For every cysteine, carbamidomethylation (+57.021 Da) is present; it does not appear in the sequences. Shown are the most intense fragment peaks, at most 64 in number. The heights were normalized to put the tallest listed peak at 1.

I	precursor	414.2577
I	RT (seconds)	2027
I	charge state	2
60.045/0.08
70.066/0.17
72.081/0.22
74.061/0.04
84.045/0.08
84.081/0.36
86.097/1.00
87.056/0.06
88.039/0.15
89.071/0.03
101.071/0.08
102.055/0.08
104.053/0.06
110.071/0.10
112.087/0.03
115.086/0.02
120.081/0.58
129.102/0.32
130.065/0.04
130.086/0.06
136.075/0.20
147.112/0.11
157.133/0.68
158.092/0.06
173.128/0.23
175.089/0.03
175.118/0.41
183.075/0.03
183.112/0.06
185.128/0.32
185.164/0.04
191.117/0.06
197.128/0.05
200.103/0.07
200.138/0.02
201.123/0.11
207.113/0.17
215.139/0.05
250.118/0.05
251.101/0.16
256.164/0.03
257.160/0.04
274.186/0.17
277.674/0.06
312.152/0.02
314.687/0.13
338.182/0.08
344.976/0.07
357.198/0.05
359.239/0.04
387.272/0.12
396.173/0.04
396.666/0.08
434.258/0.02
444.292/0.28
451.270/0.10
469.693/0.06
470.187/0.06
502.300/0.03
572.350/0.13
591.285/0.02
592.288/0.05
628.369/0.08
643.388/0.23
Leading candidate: ALAQGLVR
Chance of being right: 99%
Modified residues: none
Molecular formula: C36H66N12O10
Precursor error: -2.0 ppm
Share of listed intensity explained: 47%
Bond coverage: 6 of 7
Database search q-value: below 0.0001
Protein's organism: Nasonia vitripennis
Residues the ladder does not order: A1-L2
Peak identities: 72.081 imm. V | 84.045 imm. Q-NH3 | 86.097 imm. L/I | 101.071 imm. Q | 112.087 imm. R-NH3 | 157.133 a2 | 158.092 y1-NH3 | 175.118 y1 | 185.128 b2 | 200.103 internal AQ | 256.164 b3 | 257.160 y2-NH3 | 274.186 y2 | 387.272 y3 | 444.292 y4 | 572.350 y5 | 643.388 y6

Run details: The biological material was derived from Nasonia vitripennis. Protease for the digest: trypsin. The spectra were recorded on Q Exactive HF.